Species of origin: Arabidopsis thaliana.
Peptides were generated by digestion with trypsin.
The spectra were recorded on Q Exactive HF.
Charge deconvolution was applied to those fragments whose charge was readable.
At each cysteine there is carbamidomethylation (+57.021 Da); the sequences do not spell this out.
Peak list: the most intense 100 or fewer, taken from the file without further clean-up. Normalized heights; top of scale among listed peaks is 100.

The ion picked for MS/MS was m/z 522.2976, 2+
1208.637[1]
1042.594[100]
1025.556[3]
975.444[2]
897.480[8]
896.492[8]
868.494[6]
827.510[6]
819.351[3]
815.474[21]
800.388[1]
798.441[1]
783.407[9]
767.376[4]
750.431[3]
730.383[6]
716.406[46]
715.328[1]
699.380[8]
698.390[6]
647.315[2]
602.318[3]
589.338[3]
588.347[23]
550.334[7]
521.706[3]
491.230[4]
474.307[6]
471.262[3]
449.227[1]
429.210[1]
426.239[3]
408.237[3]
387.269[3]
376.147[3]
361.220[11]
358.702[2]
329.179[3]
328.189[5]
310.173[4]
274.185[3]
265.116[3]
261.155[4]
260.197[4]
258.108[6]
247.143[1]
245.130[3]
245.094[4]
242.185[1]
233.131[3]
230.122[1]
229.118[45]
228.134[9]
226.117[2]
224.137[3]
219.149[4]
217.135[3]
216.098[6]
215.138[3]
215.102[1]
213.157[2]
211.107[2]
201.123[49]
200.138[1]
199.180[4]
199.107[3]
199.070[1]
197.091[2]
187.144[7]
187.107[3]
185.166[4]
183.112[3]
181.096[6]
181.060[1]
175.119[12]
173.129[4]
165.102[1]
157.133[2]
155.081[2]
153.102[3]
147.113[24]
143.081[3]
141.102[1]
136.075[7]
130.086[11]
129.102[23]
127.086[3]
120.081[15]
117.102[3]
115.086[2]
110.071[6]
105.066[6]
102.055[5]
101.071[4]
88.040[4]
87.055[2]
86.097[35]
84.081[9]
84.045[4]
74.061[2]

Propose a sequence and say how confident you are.
DLVQNISVR
Probability correct: 0.99

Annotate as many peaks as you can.
175.119	y1
274.185	y2
361.220	y3
474.307	y4
588.347	y5
716.406	y6
358.702	y6++
815.474	y7
408.237	y7++
229.118	b2
328.189	b3
698.390	y6-H2O
699.380	y6-NH3
798.441	y7-NH3
211.107	b2-H2O
310.173	b3-H2O
88.040	a1
201.123	a2
84.045	Q-NH3 immonium
86.097	L/I immonium
87.055	N immonium
101.071	Q immonium
230.122	b2 13C

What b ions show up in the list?
b2 and b3.

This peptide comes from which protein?
(thale cress) hypothetical protein (AT9943_LOCUS21198, A0A7G2FFJ2), residues 603 to 611; the same sequence is also encoded elsewhere (other genes: 3).